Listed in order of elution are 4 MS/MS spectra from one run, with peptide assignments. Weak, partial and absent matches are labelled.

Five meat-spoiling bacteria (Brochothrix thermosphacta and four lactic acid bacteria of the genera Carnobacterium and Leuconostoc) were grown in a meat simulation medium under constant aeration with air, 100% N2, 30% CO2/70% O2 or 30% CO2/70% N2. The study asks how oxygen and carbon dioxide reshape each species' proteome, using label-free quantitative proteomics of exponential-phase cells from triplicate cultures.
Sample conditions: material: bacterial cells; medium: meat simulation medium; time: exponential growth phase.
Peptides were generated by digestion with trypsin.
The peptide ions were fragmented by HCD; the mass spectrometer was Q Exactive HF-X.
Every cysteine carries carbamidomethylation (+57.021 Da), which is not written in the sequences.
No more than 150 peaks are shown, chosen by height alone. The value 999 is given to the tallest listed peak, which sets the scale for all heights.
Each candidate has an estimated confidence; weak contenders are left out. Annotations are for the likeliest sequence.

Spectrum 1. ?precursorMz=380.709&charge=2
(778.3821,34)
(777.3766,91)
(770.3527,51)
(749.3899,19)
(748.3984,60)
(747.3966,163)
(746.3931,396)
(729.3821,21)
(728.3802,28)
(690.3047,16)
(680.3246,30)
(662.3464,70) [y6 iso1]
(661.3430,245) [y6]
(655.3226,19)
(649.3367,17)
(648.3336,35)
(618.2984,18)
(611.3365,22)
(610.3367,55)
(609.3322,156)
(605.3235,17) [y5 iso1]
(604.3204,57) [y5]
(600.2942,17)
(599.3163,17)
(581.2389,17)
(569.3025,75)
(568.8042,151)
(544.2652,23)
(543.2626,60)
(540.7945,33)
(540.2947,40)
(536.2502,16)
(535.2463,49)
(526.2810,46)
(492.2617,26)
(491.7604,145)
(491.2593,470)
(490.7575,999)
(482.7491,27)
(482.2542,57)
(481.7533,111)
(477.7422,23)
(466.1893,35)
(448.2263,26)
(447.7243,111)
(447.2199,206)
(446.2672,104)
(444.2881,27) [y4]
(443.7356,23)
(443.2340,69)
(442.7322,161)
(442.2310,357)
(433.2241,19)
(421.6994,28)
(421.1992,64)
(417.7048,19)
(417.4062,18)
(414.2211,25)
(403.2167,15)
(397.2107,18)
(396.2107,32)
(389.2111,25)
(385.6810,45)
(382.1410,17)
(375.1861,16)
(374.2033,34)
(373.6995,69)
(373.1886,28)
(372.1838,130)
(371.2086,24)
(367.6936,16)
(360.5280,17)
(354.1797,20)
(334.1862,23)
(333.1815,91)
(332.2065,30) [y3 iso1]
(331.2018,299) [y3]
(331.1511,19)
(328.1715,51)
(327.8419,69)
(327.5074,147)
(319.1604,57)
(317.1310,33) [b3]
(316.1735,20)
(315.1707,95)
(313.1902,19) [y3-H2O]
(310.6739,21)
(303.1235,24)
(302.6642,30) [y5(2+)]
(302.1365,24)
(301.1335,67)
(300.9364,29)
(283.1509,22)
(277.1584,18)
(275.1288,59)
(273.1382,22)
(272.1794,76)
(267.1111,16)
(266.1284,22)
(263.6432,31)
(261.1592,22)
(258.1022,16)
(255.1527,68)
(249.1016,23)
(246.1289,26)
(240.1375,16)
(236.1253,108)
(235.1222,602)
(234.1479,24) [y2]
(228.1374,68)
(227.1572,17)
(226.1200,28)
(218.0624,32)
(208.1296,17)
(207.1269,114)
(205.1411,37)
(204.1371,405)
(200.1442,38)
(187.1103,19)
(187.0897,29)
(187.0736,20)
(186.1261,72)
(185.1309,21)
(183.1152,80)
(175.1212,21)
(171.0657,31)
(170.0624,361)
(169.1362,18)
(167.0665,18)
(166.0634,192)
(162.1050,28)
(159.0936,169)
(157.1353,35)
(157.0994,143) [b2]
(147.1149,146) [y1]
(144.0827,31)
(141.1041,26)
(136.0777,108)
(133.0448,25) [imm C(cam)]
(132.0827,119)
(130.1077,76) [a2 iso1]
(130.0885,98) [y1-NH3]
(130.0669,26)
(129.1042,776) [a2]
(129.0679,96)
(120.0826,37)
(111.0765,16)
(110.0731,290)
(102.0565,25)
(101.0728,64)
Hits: {"VGCIPSK": 0.90}
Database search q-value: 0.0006
Neutral mass: 759.403 Da
Residues whose order the peaks leave open: none

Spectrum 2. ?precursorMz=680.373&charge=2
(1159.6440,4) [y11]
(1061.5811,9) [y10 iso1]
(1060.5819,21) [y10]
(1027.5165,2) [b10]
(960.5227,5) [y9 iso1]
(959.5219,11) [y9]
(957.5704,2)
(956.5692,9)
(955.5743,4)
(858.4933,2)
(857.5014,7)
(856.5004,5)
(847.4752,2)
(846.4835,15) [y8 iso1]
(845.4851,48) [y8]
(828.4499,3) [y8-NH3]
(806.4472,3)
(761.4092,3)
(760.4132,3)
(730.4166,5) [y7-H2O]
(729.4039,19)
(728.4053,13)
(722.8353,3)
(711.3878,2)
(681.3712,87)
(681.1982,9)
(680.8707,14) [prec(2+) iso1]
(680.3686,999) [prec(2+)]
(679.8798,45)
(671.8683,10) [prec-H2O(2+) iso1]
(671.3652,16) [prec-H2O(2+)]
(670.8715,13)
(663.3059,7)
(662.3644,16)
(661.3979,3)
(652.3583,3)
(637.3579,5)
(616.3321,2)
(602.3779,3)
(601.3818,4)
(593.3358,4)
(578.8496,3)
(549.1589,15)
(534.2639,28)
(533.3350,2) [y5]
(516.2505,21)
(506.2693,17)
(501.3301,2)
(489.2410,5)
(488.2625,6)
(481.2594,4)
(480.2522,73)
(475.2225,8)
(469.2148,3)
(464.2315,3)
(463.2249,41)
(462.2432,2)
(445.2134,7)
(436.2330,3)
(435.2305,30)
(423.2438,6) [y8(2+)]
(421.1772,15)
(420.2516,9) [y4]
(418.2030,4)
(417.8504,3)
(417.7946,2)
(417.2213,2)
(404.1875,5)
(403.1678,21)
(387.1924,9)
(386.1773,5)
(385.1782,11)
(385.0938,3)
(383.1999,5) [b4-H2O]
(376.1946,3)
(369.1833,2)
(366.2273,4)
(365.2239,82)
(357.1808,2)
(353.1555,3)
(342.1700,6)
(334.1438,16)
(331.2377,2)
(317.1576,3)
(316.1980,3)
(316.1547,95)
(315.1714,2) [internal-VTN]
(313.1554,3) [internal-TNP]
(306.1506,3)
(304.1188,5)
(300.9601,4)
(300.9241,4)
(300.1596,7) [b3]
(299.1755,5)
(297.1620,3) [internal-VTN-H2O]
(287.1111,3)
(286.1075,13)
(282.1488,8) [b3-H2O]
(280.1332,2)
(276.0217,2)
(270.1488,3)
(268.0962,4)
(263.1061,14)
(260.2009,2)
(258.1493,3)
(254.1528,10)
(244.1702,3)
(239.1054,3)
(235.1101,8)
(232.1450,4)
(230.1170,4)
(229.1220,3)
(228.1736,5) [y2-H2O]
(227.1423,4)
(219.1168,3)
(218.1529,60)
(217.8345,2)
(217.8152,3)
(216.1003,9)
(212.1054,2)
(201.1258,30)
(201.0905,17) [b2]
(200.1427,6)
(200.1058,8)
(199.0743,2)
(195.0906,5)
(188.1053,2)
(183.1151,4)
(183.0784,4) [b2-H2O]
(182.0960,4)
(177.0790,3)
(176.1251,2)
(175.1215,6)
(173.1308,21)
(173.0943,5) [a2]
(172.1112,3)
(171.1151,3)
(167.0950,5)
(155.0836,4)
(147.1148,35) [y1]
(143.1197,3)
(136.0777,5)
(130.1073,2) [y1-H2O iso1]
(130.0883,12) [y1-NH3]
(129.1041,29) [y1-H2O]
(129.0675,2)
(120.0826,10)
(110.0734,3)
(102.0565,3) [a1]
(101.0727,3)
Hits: {"Q[+0.9840]AVTNPNTISSVK": 0.65, "QAVTNPNTISSVK isolated at M+1": 0.35}
Either deamidation, or the instrument picked a heavier isotope.
Source protein: Chaperone protein DnaK (dnaK, A0AAW9JWT8)
Position in protein: 56-68
Taxon: Carnobacterium maltaromaticum
Neutral mass: 1358.731 Da

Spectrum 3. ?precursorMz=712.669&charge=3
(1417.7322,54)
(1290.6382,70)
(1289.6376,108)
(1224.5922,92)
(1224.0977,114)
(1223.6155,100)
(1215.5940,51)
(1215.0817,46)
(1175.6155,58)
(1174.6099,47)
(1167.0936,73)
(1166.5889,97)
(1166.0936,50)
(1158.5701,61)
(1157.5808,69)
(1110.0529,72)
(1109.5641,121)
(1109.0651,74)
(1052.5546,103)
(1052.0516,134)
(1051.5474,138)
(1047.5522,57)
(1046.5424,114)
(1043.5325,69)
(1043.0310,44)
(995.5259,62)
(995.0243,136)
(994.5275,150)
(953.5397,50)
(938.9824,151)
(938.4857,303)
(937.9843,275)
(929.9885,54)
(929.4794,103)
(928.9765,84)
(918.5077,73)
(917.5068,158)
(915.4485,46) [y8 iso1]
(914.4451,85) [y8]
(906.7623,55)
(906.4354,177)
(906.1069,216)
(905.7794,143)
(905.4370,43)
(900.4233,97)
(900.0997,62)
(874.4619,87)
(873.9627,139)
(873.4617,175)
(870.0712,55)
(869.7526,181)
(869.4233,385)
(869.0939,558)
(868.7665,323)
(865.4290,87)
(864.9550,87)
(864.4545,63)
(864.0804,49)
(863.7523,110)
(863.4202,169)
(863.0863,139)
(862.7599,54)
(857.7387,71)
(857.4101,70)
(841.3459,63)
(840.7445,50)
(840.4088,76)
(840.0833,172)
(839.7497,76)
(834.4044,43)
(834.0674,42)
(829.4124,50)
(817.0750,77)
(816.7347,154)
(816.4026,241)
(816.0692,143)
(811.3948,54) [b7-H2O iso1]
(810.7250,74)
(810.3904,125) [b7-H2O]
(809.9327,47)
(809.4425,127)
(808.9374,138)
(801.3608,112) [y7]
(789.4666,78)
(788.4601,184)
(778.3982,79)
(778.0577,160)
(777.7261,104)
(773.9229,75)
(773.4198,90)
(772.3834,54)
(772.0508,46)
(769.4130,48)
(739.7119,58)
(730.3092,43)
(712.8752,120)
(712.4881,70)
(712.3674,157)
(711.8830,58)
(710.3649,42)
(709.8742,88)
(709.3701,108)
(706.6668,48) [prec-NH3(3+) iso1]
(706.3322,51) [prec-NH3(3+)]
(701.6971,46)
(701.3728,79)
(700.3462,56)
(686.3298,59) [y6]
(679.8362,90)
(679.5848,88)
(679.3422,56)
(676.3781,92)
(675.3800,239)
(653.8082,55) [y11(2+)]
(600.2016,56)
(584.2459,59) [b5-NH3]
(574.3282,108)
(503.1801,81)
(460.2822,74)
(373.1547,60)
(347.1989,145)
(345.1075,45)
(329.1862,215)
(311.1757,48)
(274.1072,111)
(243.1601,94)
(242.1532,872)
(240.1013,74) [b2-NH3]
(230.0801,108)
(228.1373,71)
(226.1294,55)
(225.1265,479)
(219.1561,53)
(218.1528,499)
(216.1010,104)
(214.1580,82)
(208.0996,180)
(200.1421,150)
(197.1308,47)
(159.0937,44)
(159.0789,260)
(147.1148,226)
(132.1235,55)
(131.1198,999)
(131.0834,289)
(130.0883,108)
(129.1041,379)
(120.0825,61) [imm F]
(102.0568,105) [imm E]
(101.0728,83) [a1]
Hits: {"QQTNEVQFNMLDSHDTAR isolated at M+2": 0.75}
Neutral mass: 2134.985 Da (M+2 peak)

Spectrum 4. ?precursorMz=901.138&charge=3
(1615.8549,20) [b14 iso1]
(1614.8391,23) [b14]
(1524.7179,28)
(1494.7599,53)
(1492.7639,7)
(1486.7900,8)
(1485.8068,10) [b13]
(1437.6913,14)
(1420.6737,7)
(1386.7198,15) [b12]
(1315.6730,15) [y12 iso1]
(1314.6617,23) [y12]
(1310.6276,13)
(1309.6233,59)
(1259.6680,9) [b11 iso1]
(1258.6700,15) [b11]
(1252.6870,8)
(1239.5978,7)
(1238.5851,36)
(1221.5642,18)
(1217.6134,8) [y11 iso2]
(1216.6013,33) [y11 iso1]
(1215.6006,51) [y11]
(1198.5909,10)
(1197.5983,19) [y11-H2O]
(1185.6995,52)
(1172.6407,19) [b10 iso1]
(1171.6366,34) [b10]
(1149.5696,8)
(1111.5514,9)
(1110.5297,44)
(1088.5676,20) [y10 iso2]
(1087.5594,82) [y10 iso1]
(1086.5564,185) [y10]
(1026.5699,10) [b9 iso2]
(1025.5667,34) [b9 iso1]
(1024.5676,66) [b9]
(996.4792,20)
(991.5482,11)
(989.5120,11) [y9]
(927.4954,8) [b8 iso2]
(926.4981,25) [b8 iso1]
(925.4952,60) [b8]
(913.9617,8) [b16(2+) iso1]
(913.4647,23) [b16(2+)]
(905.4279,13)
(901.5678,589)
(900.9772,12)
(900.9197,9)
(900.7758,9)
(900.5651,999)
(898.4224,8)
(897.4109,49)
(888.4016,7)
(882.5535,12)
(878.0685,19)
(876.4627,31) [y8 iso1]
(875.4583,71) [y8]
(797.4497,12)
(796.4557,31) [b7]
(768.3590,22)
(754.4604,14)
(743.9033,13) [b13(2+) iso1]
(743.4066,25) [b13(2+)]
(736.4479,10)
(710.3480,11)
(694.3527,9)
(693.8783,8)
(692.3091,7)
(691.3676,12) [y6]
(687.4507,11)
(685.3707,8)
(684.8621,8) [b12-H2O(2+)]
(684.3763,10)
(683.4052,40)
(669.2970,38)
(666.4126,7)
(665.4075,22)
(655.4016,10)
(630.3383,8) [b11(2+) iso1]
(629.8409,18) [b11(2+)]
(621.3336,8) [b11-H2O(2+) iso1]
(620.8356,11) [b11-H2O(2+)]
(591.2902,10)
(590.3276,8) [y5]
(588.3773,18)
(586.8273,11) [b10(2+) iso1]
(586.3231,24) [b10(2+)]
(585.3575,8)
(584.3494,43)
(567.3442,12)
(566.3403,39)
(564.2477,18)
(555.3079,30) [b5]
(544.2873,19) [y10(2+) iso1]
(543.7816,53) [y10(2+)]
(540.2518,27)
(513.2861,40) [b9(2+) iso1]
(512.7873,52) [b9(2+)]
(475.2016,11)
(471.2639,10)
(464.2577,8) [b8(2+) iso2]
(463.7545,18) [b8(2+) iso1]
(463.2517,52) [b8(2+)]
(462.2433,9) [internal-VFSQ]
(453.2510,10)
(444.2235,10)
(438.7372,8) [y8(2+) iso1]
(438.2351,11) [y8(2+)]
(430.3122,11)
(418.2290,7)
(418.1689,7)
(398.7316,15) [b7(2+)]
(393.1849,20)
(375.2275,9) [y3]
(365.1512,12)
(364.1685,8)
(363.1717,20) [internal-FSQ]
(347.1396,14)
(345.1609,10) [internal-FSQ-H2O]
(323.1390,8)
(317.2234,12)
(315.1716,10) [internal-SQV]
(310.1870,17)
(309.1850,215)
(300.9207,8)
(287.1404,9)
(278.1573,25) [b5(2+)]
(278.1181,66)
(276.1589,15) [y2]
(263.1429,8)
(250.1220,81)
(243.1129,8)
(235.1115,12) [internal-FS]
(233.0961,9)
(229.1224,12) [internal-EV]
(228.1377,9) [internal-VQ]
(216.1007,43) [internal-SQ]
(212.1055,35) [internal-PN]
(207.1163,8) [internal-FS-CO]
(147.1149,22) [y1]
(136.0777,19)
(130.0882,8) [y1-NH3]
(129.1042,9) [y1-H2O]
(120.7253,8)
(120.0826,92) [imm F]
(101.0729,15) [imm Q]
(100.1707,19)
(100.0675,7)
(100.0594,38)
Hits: {"RNNAVQIEVFSQVEPNPSTNTVEK isolated at M+1": 0.99}
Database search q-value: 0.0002
Source protein: Aldehyde-alcohol dehydrogenase (adhE, A0AAW9JXB7)
Position in protein: 514-537
Taxon: Carnobacterium maltaromaticum
Neutral mass: 2700.392 Da (M+1 peak)
Residues whose order the peaks leave open: R1-V5, Q6-I7, P17-S18, N20-T21